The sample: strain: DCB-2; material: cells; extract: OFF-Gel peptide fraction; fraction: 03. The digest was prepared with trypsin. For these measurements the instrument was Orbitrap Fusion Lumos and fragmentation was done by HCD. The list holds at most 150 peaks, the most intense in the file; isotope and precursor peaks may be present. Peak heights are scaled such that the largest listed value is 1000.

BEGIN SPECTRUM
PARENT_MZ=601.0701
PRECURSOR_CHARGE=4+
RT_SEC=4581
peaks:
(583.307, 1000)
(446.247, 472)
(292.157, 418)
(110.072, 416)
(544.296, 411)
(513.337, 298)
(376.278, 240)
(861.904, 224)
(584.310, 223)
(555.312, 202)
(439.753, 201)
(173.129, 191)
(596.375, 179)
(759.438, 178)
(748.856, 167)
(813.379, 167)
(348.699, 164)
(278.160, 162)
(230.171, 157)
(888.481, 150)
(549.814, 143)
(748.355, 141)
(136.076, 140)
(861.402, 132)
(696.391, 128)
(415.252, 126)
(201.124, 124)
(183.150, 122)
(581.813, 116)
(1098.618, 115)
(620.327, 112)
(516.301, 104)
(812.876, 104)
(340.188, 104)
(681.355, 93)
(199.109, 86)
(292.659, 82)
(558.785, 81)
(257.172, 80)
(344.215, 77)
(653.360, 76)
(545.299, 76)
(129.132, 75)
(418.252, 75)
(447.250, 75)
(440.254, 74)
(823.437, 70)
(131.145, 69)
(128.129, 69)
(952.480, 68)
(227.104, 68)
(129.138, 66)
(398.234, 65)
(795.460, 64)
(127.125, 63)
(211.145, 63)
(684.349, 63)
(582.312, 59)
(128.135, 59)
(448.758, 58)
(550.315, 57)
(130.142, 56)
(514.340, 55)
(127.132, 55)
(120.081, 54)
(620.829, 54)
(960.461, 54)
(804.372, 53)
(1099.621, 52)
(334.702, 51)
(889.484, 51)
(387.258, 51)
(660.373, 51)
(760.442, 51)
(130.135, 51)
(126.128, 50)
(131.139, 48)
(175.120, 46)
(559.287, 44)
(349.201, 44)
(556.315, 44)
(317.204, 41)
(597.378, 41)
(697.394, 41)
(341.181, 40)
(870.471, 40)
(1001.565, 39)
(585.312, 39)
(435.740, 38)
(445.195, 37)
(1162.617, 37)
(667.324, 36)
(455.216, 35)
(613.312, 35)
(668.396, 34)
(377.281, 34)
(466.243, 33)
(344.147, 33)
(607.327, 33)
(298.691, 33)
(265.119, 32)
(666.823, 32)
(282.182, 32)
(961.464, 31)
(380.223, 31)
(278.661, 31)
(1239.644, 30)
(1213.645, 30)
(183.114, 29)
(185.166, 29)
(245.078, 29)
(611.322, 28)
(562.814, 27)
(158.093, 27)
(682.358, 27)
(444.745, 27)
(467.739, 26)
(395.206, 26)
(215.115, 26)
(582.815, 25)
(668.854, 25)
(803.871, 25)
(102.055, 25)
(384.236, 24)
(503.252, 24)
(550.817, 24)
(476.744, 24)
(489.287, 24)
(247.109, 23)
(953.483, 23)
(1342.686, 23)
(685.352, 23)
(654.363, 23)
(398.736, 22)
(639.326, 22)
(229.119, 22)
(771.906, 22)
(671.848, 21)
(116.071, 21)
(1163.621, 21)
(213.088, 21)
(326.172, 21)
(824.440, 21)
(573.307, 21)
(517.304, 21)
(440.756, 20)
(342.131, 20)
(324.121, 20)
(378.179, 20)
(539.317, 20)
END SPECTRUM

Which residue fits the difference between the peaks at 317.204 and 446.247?
The distance between the peaks is 129.043, which fits the residue mass of glutamate (E), 129.043.

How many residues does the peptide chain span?
Length: 16 residues.

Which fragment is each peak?
y1 376.278
y2 513.337
y2++ 257.172
y3 660.373
y4 823.437
y5 952.480
y5++ 476.744
y7 1162.617
y7++ 581.813
y8++ 639.326
b1 317.204
b2 446.247
b3 583.307
b3++ 292.157
b4 696.391
b4++ 348.699
b5 795.460
b5++ 398.234
b6++ 448.758
b8++ 562.814
b9 1239.644
b9++ 620.327
b10++ 668.854
y3-CH4SO 596.375
y4-CH4SO 759.438
y5-CH4SO 888.481
y5-CH4SO++ 444.745
y5-H2O++ 467.739
y6-CH4SO 1001.565
y7-CH4SO 1098.618
y7-CH4SO++ 549.814
y8-CH4SO 1213.645
y8-CH4SO++ 607.327
y9-CH4SO 1342.686
b6-H2O++ 439.753
b7-H2O++ 489.287
b9-H2O++ 611.322
a2 418.252
a3 555.312
a4 668.396
internal VT-CO 173.129
internal VT-H2O 183.114
internal PI-CO 183.150
internal VT 201.124
internal PI 211.145
internal DP 213.088
internal VE 229.119
internal ED 245.078
internal EDP-H2O 324.121
internal DPI 326.172
internal PIE 340.188
internal EDP 342.131
internal VED 344.147
internal TVED 445.195
internal EDPI 455.216
internal PIEY 503.252
immonium E 102.055
immonium H 110.072
immonium Y 136.076
intact tag 230.171
reporter ion 126.128
reporter ion 127.125
reporter ion 127.132
reporter ion 128.129
reporter ion 128.135
reporter ion 129.132
reporter ion 129.138
reporter ion 130.135
reporter ion 130.142
reporter ion 131.139
reporter ion 131.145
b3++ M+1 292.659
b4++ M+1 349.201
y1 M+1 377.281
b5++ M+1 398.736
b6-H2O++ M+1 440.254
b6-H2O++ M+2 440.756
b2 M+1 447.250
y2 M+1 514.340
y7-CH4SO++ M+1 550.315
y7-CH4SO++ M+2 550.817
a3 M+1 556.315
y7++ M+1 582.312
y7++ M+2 582.815
b3 M+1 584.310
b3 M+2 585.312
y3-CH4SO M+1 597.378
b9++ M+1 620.829
b4 M+1 697.394
y4-CH4SO M+1 760.442
y4 M+1 824.440
y5-CH4SO M+1 889.484
y5 M+1 953.483
y7-CH4SO M+1 1099.621
y7 M+1 1163.621

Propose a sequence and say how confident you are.
[TMT6plex]-SEHIVTVEDPIEYM[Oxidation]HK[TMT6plex] (confidence 99%)

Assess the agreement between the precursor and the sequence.
The theoretical value, m/z 601.0673, yields a relative error of +4.7 ppm.

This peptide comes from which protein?
Twitching motility protein (Dhaf_3527, B8FQ84), residues 152 to 167.

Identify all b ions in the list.
b1, b2, b3, b4, b5, b6, b8, b9 and b10.